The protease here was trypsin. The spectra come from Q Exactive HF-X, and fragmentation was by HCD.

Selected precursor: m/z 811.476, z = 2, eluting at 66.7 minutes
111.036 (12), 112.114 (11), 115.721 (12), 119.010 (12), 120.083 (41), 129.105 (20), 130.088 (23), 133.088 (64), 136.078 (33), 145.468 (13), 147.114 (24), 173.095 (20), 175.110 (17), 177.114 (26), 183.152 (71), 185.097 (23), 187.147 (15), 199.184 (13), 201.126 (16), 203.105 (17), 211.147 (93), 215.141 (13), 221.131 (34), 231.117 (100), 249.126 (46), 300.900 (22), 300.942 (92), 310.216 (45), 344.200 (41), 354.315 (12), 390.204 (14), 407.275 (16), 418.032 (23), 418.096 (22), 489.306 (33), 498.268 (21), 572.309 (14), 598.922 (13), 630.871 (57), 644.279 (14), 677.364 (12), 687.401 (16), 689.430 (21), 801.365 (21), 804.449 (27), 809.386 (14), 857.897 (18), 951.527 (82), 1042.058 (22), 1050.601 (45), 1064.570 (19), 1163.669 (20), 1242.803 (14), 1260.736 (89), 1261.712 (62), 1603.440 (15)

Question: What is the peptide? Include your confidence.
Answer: FTLPLVFDSITLQK [almost certain, 99%]

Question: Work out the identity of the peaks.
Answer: 120.083 = imm(F) | 129.105 = y1-H2O | 130.088 = y1-NH3 | 147.114 = y1 | 183.152 = int(LP-CO) | 187.147 = int(TL-CO) | 201.126 = int(SI) | 211.147 = int(LP) | 215.141 = int(TL) | 221.131 = a2 | 231.117 = b2-H2O | 249.126 = b2 | 310.216 = int(PLV) | 344.200 = b3-H2O | 489.306 = y4 | 630.871 = y11++ | 687.401 = y12++ | 689.430 = y6 | 804.449 = y7 | 951.527 = y8 | 1050.601 = y9 | 1163.669 = y10 | 1260.736 = y11

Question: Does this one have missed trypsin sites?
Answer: No missed sites.